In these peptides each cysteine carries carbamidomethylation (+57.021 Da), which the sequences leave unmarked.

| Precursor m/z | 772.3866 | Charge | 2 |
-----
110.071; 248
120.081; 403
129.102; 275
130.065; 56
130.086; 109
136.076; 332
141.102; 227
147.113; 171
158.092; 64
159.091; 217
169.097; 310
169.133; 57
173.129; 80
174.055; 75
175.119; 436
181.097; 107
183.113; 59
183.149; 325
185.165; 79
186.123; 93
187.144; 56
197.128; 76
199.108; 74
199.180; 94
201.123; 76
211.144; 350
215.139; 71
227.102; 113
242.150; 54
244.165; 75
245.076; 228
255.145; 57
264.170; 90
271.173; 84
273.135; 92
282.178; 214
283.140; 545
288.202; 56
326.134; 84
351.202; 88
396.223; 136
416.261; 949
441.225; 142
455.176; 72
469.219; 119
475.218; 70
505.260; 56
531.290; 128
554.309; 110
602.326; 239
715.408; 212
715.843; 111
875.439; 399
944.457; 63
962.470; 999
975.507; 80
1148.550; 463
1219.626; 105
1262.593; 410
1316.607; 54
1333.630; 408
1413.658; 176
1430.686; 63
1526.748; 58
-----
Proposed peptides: {"LPANWSCLADGAIR": 0.99}
Monoisotopic mass: 1542.7613 Da | Explained intensity: 66% | Precursor neutral mass: 1542.759 Da | Order not shown by the fragments: G11-A12
Annotation:
-----
110.071; 248 n/a
120.081; 403 n/a
129.102; 275 n/a
130.065; 56 n/a
130.086; 109 n/a
136.076; 332 n/a
141.102; 227 int PA-28
147.113; 171 n/a
158.092; 64 y1-17
159.091; 217 Imm-W
169.097; 310 int PA
169.133; 57 n/a
173.129; 80 n/a
174.055; 75 n/a
175.119; 436 y1
181.097; 107 n/a
183.113; 59 n/a
183.149; 325 a2
185.165; 79 n/a
186.123; 93 n/a
187.144; 56 n/a
197.128; 76 n/a
199.108; 74 n/a
199.180; 94 n/a
201.123; 76 n/a
211.144; 350 b2
215.139; 71 n/a
227.102; 113 n/a
242.150; 54 int GAI
244.165; 75 n/a
245.076; 228 n/a
255.145; 57 n/a
264.170; 90 b3-18
271.173; 84 y2-17
273.135; 92 n/a
282.178; 214 b3
283.140; 545 int PAN
288.202; 56 y2
326.134; 84 n/a
351.202; 88 n/a
396.223; 136 b4
416.261; 949 y4
441.225; 142 n/a
455.176; 72 n/a
469.219; 119 int PANW
475.218; 70 n/a
505.260; 56 n/a
531.290; 128 y5
554.309; 110 n/a
602.326; 239 y6
715.408; 212 y7
715.843; 111 y13^2
875.439; 399 y8
944.457; 63 y9-18
962.470; 999 y9
975.507; 80 n/a
1148.550; 463 y10
1219.626; 105 n/a
1262.593; 410 y11
1316.607; 54 y12-17
1333.630; 408 y12
1413.658; 176 y13-17
1430.686; 63 y13
1526.748; 58 n/a
-----

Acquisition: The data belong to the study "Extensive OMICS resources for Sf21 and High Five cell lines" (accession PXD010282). Organisms in this study: Spodoptera frugiperda and Trichoplusia ni. Sample conditions: strain: Sf21; material: cells; extract: tryptic peptides, high pH reversed-phase prefractionated; method: MaxQuant Andromeda peak list, HCD FTMS. The protease used was trypsin. Processing: isotope clusters collapsed and converted to charge 1; other peaks left as measured.